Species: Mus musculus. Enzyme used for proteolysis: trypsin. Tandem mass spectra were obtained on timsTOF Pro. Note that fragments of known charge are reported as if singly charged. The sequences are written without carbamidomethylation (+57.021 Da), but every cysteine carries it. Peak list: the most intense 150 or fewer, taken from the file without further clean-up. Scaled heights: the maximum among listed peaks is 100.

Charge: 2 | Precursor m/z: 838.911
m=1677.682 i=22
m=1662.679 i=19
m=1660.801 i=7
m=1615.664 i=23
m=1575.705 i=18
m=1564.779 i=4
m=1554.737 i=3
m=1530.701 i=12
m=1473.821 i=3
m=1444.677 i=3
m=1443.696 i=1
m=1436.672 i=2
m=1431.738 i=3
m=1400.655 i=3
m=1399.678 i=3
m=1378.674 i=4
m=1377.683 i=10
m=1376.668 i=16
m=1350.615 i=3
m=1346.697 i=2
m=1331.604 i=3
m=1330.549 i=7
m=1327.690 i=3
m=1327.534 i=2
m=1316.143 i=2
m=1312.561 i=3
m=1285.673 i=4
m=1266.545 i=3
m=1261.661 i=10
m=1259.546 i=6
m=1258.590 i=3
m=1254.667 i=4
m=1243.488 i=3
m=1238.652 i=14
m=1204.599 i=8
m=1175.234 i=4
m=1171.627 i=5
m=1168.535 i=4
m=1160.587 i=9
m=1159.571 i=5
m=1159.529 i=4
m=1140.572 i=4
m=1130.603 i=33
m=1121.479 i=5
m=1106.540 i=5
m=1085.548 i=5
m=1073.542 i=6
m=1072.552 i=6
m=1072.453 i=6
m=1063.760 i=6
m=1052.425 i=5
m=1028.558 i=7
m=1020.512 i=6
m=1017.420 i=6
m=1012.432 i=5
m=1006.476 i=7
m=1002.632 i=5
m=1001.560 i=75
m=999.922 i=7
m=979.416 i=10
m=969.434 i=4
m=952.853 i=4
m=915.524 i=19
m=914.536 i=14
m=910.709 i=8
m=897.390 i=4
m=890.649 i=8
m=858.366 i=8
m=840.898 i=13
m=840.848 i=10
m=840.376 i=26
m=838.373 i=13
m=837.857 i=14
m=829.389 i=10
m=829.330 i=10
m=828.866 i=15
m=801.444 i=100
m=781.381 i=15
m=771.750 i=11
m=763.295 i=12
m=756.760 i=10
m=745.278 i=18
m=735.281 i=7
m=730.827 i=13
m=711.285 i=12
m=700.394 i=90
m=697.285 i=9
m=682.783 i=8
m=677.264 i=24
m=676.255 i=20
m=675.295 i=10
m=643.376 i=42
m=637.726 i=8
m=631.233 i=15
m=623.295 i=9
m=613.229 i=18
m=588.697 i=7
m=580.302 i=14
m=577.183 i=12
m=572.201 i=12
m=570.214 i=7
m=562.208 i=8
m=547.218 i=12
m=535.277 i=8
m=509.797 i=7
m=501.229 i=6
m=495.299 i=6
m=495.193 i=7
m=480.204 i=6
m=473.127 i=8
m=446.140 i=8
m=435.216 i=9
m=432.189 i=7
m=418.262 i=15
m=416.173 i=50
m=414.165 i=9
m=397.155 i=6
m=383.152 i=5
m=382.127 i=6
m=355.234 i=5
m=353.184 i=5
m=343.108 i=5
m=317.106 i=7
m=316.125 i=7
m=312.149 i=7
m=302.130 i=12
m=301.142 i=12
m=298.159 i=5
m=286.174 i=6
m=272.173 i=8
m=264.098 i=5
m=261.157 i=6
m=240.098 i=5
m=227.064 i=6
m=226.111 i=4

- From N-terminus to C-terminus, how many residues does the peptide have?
  The peptide is 16 residues long.

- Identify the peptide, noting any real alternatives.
  NSVDMESLTGPQAISK (0.99)

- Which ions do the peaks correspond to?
  y4 (418.262) | y6 (643.376) | y7 (700.394) | y8 (801.444) | y9 (914.536) | y10 (1001.560) | y11 (1130.603) | y12 (1261.661) | y13 (1376.668) | b4 (416.173) | b5 (547.218) | b6 (676.255) | b7 (763.295) | b12 (1259.546) | b14 (1443.696) | b15 (1530.701) | b7-18 (745.278) | b8-18 (858.366) | b10-17 (1017.420) | b13-18 (1312.561) | y13 iso1 (1377.683) | y13 iso2 (1378.674)